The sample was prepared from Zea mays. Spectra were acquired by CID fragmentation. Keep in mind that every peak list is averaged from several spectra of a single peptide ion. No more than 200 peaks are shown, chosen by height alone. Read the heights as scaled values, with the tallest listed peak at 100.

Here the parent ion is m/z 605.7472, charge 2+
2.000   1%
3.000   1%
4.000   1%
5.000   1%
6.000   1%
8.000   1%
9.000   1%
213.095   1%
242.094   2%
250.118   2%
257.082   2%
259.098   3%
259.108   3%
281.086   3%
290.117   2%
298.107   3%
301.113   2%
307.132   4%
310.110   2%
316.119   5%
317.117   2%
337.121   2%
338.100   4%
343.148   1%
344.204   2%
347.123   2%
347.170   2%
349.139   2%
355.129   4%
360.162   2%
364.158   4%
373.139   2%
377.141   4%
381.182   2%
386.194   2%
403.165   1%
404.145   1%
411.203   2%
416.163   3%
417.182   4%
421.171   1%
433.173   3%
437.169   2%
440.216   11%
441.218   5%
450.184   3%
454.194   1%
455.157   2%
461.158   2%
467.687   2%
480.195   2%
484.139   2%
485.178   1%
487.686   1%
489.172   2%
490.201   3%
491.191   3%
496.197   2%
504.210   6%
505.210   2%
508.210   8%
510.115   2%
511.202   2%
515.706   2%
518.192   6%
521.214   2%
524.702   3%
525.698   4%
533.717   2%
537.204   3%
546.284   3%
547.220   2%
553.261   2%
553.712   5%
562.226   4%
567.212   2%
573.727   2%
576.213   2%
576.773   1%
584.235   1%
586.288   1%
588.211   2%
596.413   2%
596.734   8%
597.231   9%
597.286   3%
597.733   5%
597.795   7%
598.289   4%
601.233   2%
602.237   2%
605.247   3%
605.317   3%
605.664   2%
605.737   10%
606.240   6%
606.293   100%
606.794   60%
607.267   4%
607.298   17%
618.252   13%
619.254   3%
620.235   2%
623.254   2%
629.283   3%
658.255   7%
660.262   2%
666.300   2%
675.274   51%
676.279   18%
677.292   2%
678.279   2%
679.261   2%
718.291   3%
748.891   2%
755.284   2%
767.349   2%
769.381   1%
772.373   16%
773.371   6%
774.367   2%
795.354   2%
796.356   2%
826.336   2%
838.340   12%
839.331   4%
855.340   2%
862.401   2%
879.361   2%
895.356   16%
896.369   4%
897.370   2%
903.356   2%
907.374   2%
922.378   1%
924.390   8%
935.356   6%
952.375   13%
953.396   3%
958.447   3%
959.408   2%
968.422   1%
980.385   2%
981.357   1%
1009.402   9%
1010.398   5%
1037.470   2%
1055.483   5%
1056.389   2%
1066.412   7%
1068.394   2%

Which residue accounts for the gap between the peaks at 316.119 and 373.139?
Here the gap is 57.020, a match for glycine (G) with its residue mass of 57.021.

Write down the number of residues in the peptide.
The peptide is 14 residues long.

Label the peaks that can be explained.
213.095 → y2 +GH
360.162 → y3 +F
417.182 → y4 +G
504.210 → y5 +S
618.252 → y6 +N
675.274 → y7 +G
838.340 → y8 +Y
895.356 → y9 +G
952.375 → y10 +G
1009.402 → y11 +G
1066.412 → y12 +G
533.717 → y12++
562.226 → y13++ +G
259.108 → b4
316.119 → b5 +G
373.139 → b6 +G
601.233 → y6-NH3
658.255 → y7-NH3
935.356 → y10-NH3
467.687 → y10-H2O++
496.197 → y11-H2O++
524.702 → y12-H2O++
553.712 → y13-NH3++
298.107 → b5-H2O
355.129 → b6-H2O
518.192 → b7-H2O
980.385 → b12-H2O
981.357 → b12-NH3
596.734 → p-H2O++
597.231 → p-NH3++
605.737 → p++
259.098 → int. GNS
349.139 → int. SGFG
317.117 → b5 iso1
505.210 → y5 iso1
597.733 → p-NH3++ iso1
606.240 → p++ iso1
619.254 → y6 iso1
676.279 → y7 iso1
677.292 → y7 iso2
839.331 → y8 iso1
896.369 → y9 iso1
897.370 → y9 iso2
1010.398 → y11 iso1

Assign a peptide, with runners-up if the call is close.
SGGGGGYGNSGFGH
Certainty: 0.99

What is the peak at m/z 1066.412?
The ion y12 gives the peak at m/z 1066.412; it corresponds to the last 12 residues (GGGGYGNSGFGH), charge 1+.